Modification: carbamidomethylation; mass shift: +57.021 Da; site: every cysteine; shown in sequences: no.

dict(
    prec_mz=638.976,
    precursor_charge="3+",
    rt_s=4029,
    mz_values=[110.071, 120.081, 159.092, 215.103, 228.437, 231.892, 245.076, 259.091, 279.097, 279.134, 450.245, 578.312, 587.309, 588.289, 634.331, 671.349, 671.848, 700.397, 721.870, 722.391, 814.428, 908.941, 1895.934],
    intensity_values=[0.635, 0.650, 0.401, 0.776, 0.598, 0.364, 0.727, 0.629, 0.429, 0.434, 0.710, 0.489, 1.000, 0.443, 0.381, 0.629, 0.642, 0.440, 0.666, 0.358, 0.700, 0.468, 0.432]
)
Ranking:
#1 VDEETGEDLLNIHFQR | very high, 99%
Formula: C82H127N23O30
Calculated mass: 1913.9119 Da
Protein match: N-myc (and STAT) interactor (Nmi, A0ABK0L347)
Protein positions: 265-280
Protein's organism: Rattus norvegicus
Stretches of unproven order: V1-D2, G6-E7, D8-L10, F14-R16
Fragment matches:
mz,ion
110.071,imm(H)
120.081,imm(F)
215.103,b2+
245.076,internal DE
259.091,internal EE
450.245,y3+
578.312,y9++
587.309,y4+
634.331,y10-NH3++
671.349,y11++
671.848,y11++ M+1
700.397,y5+
721.870,y12++
814.428,y6+

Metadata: Biological source: Rattus norvegicus. Decellularized scaffolds trypsin-digested; peptides separated on EASY-nLC 1000 nano-UHPLC, NSI ionization, analysed label-free (4D) on Orbitrap Exploris 480. Conditions of this sample: material: decellularized polycaprolactone fiber reinforced biotube. The protease here was trypsin. Fragmented using HCD.